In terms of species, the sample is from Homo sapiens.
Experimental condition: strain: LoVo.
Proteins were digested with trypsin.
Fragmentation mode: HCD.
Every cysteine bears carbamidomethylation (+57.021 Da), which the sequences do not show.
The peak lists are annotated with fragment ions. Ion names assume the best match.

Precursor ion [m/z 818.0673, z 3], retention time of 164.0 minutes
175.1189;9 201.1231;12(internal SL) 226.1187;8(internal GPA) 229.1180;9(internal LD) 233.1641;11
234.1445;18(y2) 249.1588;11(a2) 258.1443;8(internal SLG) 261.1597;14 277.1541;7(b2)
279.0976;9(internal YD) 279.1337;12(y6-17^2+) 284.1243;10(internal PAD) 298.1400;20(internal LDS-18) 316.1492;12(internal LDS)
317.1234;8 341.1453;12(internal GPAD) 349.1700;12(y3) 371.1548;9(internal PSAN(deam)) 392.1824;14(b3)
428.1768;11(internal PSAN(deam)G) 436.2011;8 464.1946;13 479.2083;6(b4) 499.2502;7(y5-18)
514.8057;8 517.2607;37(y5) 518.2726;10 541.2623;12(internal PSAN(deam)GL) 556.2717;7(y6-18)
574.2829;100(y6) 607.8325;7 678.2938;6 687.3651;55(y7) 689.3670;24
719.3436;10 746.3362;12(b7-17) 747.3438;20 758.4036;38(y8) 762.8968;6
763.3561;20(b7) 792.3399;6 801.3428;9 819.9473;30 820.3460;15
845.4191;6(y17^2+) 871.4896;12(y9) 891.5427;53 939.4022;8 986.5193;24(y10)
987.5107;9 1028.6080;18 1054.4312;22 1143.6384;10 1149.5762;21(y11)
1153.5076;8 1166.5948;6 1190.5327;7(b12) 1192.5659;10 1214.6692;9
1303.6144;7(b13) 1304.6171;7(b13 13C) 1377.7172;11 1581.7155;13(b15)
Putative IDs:
1. YLDSLGNPSAN(deam)GLYDLALGPADSK (confidence 99%)
Modifications: deamidation on N11; Chemical formula: C108H166N26O39; Calculated monoisotopic mass: 2451.1806 Da; Mass error: -0.2 ppm; Bond coverage: 14 of 23; Organism: Homo sapiens; Stretches of unproven order: Y1-L2, L5-N7, P8-G12, P20-A21, S23-K24